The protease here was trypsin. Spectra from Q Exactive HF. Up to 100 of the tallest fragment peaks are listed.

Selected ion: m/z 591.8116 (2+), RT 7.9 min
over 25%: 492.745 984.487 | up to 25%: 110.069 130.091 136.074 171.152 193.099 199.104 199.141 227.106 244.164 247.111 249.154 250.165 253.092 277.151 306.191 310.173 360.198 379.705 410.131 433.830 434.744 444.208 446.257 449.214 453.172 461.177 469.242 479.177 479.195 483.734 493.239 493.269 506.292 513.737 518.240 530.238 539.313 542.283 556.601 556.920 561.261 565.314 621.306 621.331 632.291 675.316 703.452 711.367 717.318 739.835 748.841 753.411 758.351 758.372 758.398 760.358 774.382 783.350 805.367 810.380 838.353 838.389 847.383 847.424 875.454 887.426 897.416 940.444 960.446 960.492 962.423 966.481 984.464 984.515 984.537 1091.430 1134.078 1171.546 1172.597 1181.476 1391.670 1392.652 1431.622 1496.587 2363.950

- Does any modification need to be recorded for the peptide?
  No modification to report.

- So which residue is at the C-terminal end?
  K, lysine.

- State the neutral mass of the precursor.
  1181.609 Da, from (m/z − 1.00728) × 2.

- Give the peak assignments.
  y2 = 310.173, y4 = 506.292, y5 = 621.331, y6 = 758.372, y7 = 887.426, y7 2+ = 444.208, y8 = 984.487, y8 2+ = 492.745, y9 2+ = 542.283, b2 = 199.141, b7 = 774.382, y8-H2O = 966.481, y8-H2O 2+ = 483.734, a2 = 171.152, int HD = 253.092, int HDPV = 449.214, Imm-H = 110.069, Imm-Y = 136.074

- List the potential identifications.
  {"VVPEHDPVYK": "99%"}